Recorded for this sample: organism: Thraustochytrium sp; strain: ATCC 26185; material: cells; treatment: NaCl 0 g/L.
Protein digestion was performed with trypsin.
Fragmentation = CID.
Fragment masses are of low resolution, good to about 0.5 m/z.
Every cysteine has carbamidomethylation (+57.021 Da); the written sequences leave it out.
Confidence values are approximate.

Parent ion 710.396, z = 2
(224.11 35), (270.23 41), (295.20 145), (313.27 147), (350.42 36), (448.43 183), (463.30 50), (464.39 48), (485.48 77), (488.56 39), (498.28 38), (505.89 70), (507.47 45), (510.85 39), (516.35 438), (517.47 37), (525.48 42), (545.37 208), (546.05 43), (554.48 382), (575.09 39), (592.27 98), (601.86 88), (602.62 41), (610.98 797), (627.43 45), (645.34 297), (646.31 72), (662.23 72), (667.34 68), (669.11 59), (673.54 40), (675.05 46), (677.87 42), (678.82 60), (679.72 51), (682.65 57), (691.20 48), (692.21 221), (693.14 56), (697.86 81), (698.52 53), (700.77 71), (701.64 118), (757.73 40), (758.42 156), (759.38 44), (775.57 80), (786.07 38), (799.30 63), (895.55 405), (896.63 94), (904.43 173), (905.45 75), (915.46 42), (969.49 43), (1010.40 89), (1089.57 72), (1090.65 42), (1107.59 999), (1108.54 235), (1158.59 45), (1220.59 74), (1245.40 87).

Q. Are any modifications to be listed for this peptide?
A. Modifications to report: none.

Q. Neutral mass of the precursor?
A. 1418.777 Da [(m/z − 1.00728) × 2].

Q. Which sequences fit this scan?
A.
- AKLPDHIEPMIR	firm

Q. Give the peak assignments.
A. y2-H2O 270.23 | b3-H2O 295.20 | b3 313.27 | y7++ 448.43 | y4-H2O 498.28 | y8++ 505.89 | b5-H2O 507.47 | y4 516.35 | y4 M+1 517.47 | b5 525.48 | y9-H2O++ 545.37 | y9++ 554.48 | y10-H2O++ 601.86 | y10++ 610.98 | y5-H2O 627.43 | y5 645.34 | y5 M+1 646.31 | b6 662.23 | y11++ 675.05 | prec-H2O++ 701.64 | y6 758.42 | y6 M+1 759.38 | b7 775.57 | y7 895.55 | y7 M+1 896.63 | b8 904.43 | b8 M+1 905.45 | y8 1010.40 | y9-H2O 1089.57 | y9 1107.59 | y9 M+1 1108.54 | y10 1220.59

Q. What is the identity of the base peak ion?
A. It is y9 at m/z 1107.59: the last 9 residues (PDHIEPMIR), charge 1+.

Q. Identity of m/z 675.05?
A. Ion y11++ is the peak at m/z 675.05: the last 11 residues (KLPDHIEPMIR), charge 2+.

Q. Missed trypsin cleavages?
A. It contains 1, located after K2.

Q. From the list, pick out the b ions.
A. b3, b5, b6, b7 and b8.